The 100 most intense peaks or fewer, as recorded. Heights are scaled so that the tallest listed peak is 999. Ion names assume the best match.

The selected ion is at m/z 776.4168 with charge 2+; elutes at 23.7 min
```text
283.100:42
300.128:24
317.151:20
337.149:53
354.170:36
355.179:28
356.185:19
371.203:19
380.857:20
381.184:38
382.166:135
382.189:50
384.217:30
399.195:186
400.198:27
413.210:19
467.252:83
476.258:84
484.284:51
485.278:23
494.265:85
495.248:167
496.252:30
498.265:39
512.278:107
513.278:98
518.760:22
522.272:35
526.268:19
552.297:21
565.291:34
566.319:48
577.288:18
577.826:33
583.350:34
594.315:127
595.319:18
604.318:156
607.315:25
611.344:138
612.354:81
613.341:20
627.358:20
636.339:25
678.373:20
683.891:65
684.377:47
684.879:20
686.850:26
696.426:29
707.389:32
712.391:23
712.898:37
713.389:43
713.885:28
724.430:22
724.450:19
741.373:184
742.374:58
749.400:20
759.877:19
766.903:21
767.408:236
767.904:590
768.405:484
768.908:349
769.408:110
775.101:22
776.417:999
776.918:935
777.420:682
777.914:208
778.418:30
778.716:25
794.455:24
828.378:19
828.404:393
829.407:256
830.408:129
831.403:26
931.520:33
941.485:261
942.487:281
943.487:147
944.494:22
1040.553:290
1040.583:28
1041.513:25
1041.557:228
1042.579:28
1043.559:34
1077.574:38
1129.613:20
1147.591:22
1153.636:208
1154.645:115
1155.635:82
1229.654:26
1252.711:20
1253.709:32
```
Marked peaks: [(283.10, "b3-NH3"), (300.13, "b3"), (371.20, "a4"), (381.18, "b4-H2O"), (382.17, "b4-NH3"), (384.22, "internal GNVL"), (399.20, "b4"), (400.20, "b4 isotope"), (476.26, "y4"), (484.28, "a5"), (494.27, "b5-H2O"), (495.25, "b5-NH3"), (496.25, "b5-NH3 isotope"), (512.28, "b5"), (583.35, "a6"), (594.32, "b6-NH3"), (595.32, "b6-NH3 isotope"), (604.32, "y5"), (611.34, "b6"), (683.89, "y12++"), (707.39, "b7-NH3"), (712.39, "y13++"), (712.90, "y13++ isotope"), (724.43, "b7"), (741.37, "y6"), (742.37, "y6 isotope"), (767.41, "parent-H2O++"), (767.90, "parent-NH3++"), (768.41, "parent-NH3++ isotope"), (768.91, "parent-NH3++ 2nd isotope"), (769.41, "parent-NH3++ 3rd isotope"), (776.42, "parent++"), (776.92, "parent++ isotope"), (777.42, "parent++ 2nd isotope"), (828.40, "y7"), (829.41, "y7 isotope"), (830.41, "y7 2nd isotope"), (941.49, "y8"), (942.49, "y8 isotope"), (943.49, "y8 2nd isotope"), (944.49, "y8 3rd isotope"), (1040.55, "y9"), (1041.56, "y9 isotope"), (1129.61, "b11-H2O"), (1147.59, "b11"), (1153.64, "y10"), (1154.65, "y10 isotope"), (1229.65, "b12-NH3"), (1252.71, "y11")]
Peptide: QGNVLVISHQAVMR 99%
Elemental formula: C66H114N22O19S
Monoisotopic mass: 1550.8351 Da
Precursor mass error: -10.4 ppm
Neutral mass: 1550.819 Da
Order not fixed by the main ion series: V12-R14

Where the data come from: The sample: organism: Macaca fascicularis; material: sperm. The digest was prepared with trypsin. For these measurements the instrument was timsTOF Pro.